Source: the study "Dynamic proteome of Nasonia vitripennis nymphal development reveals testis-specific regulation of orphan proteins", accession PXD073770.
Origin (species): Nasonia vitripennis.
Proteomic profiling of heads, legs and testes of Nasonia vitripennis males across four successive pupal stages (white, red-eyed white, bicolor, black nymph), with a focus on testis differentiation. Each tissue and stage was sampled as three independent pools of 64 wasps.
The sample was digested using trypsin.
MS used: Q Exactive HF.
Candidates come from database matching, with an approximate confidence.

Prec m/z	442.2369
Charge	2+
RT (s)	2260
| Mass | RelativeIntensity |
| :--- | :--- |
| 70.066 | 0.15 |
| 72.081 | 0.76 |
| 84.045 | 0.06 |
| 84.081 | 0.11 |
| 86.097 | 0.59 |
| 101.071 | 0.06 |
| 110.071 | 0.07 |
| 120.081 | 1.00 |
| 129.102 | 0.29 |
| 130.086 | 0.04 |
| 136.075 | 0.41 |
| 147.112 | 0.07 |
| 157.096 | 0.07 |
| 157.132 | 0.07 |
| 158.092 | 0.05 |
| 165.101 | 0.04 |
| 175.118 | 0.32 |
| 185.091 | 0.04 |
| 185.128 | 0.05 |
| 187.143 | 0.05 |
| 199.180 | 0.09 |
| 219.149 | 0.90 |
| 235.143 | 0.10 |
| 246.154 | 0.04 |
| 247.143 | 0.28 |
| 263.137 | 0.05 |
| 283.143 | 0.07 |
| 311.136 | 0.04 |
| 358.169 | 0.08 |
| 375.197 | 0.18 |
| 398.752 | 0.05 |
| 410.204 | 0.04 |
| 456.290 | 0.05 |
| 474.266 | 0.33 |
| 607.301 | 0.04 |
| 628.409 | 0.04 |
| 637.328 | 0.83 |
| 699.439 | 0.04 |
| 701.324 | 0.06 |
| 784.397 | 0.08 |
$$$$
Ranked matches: {"VFYVAER": "firm"}
Modifications: none; Chemical formula: C42H62N10O11; Calculated mass: 882.4600 Da; Intensity explained: 73%; Bonds covered: 5 of 6; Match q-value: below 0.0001; Protein: Microtubule-actin cross-linking factor 1 (A0A7M7Q4I4); Protein positions: 219-225; Protein's organism: Nasonia vitripennis; Observed mass: 882.459 Da
Labelled peaks:
- imm(V), 72.081
- imm(E-H2O), 84.045
- imm(F), 120.081
- imm(Y), 136.075
- y1-NH3, 158.092
- y1, 175.118
- a2, 219.149
- internal YV-CO, 235.143
- b2, 247.143
- internal YV, 263.137
- internal FY-CO, 283.143
- internal FY, 311.136
- y3-NH3, 358.169
- y3, 375.197
- b3, 410.204
- y4, 474.266
- y5, 637.328
- y6, 784.397